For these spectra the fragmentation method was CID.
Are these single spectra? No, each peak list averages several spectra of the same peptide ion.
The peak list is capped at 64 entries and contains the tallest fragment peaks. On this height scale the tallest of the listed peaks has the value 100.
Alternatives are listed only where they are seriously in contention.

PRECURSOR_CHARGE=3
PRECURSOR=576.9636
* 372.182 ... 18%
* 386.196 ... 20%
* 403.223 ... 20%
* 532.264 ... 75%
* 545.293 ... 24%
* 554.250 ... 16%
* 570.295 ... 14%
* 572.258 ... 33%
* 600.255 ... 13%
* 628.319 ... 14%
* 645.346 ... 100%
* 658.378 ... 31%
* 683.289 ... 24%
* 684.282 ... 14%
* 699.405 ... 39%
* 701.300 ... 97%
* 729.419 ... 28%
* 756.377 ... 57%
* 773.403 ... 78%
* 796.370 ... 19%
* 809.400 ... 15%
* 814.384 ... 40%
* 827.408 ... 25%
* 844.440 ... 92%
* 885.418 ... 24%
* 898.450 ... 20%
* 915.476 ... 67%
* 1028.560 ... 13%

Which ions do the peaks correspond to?
372.182 (b4); 386.196 (y3-NH3); 403.223 (y3); 532.264 (y4); 554.250 (b6-H2O); 570.295 (y10-H2O++); 572.258 (b6); 628.319 (y5-NH3); 645.346 (y5); 683.289 (b7-H2O); 684.282 (b7-H2O isotope); 701.300 (b7); 756.377 (y6-NH3); 773.403 (y6); 796.370 (b8-H2O); 814.384 (b8); 827.408 (y7-NH3); 844.440 (y7); 885.418 (b9); 898.450 (y8-NH3); 915.476 (y8); 1028.560 (y9)

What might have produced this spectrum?
  TAQAAEELAAQIEQQK [99%]

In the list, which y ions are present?
y3, y4, y5, y6, y7, y8 and y9.

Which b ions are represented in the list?
b4, b6, b7, b8 and b9.

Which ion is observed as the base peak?
The ion y5 accounts for m/z 645.346: the last 5 residues (IEQQK), charge 1+.